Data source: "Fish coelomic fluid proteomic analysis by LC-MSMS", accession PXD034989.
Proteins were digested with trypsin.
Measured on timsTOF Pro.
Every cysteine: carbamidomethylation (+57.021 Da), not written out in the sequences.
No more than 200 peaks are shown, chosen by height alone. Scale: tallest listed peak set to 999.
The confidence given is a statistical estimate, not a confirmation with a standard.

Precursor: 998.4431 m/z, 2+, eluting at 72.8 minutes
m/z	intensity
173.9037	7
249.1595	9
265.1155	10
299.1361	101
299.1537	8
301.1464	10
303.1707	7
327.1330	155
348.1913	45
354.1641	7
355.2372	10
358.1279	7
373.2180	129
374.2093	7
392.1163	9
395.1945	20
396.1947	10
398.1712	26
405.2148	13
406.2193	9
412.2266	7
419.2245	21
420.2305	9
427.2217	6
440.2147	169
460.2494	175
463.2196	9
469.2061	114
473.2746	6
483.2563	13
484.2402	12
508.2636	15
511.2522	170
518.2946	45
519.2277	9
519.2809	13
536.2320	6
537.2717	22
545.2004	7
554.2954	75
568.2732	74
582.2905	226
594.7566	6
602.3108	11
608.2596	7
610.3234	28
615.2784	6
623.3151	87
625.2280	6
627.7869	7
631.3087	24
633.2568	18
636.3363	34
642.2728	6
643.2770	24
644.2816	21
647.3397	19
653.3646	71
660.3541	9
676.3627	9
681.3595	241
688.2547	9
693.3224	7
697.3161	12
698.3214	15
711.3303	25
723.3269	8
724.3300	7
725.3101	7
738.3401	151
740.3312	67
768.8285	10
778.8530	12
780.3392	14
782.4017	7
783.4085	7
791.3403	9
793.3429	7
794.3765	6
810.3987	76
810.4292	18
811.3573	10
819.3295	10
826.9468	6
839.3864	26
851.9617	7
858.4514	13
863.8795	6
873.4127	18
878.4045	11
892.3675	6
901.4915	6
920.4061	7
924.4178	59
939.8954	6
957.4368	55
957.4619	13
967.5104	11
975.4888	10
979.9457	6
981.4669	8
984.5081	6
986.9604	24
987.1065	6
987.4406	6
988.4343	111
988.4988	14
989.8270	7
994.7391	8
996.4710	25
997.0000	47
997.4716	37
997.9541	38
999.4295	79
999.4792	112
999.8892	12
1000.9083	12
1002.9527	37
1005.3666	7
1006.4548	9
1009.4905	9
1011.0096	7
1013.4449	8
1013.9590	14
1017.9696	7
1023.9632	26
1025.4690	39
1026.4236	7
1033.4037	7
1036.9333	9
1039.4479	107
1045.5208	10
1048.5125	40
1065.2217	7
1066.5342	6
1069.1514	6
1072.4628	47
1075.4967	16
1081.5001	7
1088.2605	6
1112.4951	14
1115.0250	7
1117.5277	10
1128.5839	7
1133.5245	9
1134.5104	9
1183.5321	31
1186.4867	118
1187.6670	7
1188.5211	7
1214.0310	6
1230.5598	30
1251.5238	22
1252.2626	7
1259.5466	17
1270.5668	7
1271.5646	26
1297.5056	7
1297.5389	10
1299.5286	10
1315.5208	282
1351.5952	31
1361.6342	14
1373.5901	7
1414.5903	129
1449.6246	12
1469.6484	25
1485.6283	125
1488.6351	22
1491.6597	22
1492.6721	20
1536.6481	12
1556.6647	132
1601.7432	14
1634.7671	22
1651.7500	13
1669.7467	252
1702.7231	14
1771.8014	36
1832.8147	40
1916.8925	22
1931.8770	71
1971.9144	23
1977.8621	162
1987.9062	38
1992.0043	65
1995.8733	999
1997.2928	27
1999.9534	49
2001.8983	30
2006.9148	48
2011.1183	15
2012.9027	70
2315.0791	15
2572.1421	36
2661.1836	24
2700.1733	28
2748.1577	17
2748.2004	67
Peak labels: 373.2180 y_3 +PTR, 460.2494 y_4 +S, 623.3151 y_5 +Y, 738.3401 y_6 +D, 924.4178 y_7 +W, 1039.4479 y_8 +D, 1186.4867 y_9 +M[Oxidation], 1315.5208 y_10 +E, 1414.5903 y_11 +V, 1485.6283 y_12 +A, 1556.6647 y_13 +A, 1669.7467 y_14 +I, 1832.8147 y_15 +Y, 327.1330 b_2 +YY, 440.2147 b_3 +I, 511.2522 b_4 +A, 582.2905 b_5 +A, 681.3595 b_6 +V, 810.3987 b_7 +E, 957.4368 b_8 +M[Oxidation], 1072.4628 b_9 +D, 1251.5238 y_10-CH4SO, 1297.5056 y_10-H2O, 1492.6721 y_13-CH4SO, 1651.7500 y_14-H2O, 299.1361 a_2, 412.2266 a_3, 483.2563 a_4, 554.2954 a_5, 653.3646 a_6, 782.4017 a_7, 1995.8733 p, 348.1913 int. YIA, 419.2245 int. YIAA, 420.2305 int. YIAA 13C, 783.4085 a_7 13C
Putative peptide: YYIAAVEM[Oxidation]DWDYSPTR
Assignment confidence: 0.99
Next best: none found
Mods: oxidation on M8; Calculated monoisotopic mass: 1994.8720 Da; Share of listed intensity explained: 57%; Backbone bonds with an ion: 13 of 15; Precursor neutral mass: 1994.872 Da; Order not shown by the fragments: P14-R16